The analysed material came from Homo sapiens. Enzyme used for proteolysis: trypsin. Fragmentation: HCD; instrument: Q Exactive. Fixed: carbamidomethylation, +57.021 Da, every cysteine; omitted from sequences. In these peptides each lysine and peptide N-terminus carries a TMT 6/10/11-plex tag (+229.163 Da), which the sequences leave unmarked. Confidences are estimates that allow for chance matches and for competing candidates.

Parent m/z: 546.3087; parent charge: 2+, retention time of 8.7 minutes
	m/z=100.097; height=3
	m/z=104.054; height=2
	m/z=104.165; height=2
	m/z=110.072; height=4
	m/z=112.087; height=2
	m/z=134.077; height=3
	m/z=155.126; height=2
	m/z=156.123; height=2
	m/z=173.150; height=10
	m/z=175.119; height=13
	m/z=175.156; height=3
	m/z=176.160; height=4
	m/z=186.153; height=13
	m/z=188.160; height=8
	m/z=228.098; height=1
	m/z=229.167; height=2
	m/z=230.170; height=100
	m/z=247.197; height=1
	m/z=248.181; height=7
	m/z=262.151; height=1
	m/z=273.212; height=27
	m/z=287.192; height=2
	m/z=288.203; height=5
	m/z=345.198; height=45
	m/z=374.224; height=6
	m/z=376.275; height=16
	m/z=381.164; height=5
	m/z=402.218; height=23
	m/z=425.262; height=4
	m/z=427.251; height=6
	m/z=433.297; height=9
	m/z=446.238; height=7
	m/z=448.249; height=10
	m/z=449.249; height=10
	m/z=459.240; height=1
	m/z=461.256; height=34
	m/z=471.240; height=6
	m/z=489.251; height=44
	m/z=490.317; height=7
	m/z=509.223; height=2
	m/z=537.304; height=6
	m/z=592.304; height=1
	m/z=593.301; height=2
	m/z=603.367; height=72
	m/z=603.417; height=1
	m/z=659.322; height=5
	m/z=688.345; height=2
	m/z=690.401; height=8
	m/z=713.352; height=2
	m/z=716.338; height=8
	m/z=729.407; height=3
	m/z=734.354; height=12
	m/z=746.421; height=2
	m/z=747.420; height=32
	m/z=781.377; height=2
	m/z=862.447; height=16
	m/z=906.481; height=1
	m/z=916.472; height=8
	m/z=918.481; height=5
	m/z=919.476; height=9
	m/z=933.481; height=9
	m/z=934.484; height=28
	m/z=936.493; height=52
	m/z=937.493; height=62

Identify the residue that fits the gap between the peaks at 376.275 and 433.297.
Gap of 57.022 observed, consistent with residue mass 57.021 for glycine (G).

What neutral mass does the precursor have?
(m/z − 1.00728) × 2 = 1090.603 Da.

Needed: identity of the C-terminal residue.
K = lysine.

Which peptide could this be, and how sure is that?
  DGSP[Oxidation]GGK (90%)

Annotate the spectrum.
376.275 y1, 433.297 y2, 490.317 y3, 603.367 y4, 690.401 y5, 747.420 y6, 345.198 b1, 402.218 b2, 489.251 b3, 659.322 b5, 716.338 b6, 729.407 y6-H2O, 471.240 b3-H2O, 374.224 a2, 461.256 a3, 688.345 a6, 537.304 prec-H2O²⁺, 228.098 internal P[Oxidation]GG, 230.170 whole tag

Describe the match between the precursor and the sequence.
The mass error is +0.4 ppm, as the calculated m/z is 546.3085.